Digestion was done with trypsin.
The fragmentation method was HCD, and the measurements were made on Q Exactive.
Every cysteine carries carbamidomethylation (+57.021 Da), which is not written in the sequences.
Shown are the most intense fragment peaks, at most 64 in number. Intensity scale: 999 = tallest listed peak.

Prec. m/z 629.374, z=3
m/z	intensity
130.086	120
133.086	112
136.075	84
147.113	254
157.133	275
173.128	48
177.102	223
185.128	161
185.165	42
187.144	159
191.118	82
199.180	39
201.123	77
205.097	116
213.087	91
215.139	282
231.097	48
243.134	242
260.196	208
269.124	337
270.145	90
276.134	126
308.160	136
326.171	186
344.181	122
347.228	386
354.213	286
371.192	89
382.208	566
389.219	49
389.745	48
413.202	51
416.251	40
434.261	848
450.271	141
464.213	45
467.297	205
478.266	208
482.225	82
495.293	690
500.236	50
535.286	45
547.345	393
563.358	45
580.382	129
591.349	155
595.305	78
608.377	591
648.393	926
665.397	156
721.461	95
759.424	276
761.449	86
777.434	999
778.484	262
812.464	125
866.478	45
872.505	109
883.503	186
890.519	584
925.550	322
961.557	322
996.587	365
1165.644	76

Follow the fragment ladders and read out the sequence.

The neutral mass calculated from the precursor m/z 629.374 and charge 3+ is 1885.100 Da.

Beginning at water plus a proton (19.018), read the y ions from the C-terminus:
y1 147.113: +128.095 = K
y2 260.196: +113.083 = L/I
y3 347.228: +87.032 = S
y4 434.261: +87.033 = S
y5 547.345: +113.084 = L/I
y6 648.393: +101.048 = T
y7 777.434: +129.041 = E
y8 890.519: +113.085 = L/I
y9 961.557: +71.038 = A
y11 1165.644: +204.087 = a gap consistent with F + G
From the final y ion to the whole peptide (MH+): 720.46 = unidentified residues

Beginning at a proton (1.007), read the b ions from the N-terminus:
b? 382.208: +381.201 = unidentified residues
b? 495.293: +113.085 = L/I
b? 608.377: +113.084 = L/I
b? 721.461: +113.084 = L/I
b? 778.484: +57.023 = G
b? 925.550: +147.066 = F
b? 996.587: +71.037 = A

From these steps alone: [381.201 Da]LLLGFALETLSSLK. I and L are not distinguished.

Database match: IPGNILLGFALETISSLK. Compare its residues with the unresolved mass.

381.201: IPGN, 381.201 by calculation
The whole peptide comes to 1885.092 Da, against 1885.100 measured.

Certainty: 99%
Fragment matches:
y1 147.113
y2 260.196
y3 347.228
y4 434.261
y5 547.345
y6 648.393
y7 777.434
y7++ 389.219
y8 890.519
y9 961.557
y11 1165.644
b4 382.208
b5 495.293
b6 608.377
b7 721.461
b8 778.484
b9 925.550
b10 996.587
y1-NH3 130.086
y4-H2O 416.251
y7-H2O 759.424
y8-H2O 872.505
b5-NH3 478.266
b6-NH3 591.349
b8-NH3 761.449
a4 354.213
a5 467.297
a6 580.382
internal AL-CO 157.133
internal IS-CO 173.128
internal GF-CO 177.102
internal AL 185.128
internal TI-CO 187.144
internal IS 201.123
internal GF 205.097
internal ET-H2O 213.087
internal TI 215.139
internal ET 231.097
internal LE 243.134
internal PGN 269.124
internal GFA 276.134
internal LET-H2O 326.171
internal LET 344.181